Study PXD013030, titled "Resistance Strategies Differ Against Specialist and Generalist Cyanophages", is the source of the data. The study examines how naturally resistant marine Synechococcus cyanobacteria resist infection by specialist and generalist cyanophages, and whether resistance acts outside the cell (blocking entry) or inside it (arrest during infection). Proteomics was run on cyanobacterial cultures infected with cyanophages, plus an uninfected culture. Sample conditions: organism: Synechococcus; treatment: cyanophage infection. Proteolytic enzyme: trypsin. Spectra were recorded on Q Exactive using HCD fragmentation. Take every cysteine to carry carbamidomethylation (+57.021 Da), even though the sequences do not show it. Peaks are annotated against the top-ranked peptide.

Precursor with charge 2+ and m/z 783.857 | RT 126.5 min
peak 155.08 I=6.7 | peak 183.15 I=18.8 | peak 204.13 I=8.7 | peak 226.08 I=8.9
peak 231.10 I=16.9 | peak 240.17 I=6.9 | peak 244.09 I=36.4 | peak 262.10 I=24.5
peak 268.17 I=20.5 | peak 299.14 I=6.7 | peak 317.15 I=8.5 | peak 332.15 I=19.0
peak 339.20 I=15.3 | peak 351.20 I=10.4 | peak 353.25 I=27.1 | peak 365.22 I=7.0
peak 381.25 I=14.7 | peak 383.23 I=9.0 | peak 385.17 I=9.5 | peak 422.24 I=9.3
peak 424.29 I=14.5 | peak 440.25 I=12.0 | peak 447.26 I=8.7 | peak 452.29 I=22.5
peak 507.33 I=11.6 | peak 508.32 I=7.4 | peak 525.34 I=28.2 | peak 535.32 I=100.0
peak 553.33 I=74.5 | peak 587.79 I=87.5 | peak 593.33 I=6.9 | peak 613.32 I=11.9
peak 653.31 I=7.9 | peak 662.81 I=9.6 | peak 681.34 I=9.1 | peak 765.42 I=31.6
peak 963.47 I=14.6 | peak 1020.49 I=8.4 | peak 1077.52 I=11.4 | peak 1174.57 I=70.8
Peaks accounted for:
- 204.13: y2
- 351.20: y3
- 681.34: y6
- 963.47: y9
- 1020.49: y10
- 1077.52: y11
- 1174.57: y12
- 587.79: y12^2
- 653.31: y13^2
- 262.10: b3
- 244.09: b3-H2O
Best candidate: SSSMPGGPGQAMQFGK - 0.99
Mods: none; Intensity explained: 35%; Bonds covered: 8 of 15; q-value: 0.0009; Residues whose order the peaks leave open: P8-Q10, A11-Q13, G15-K16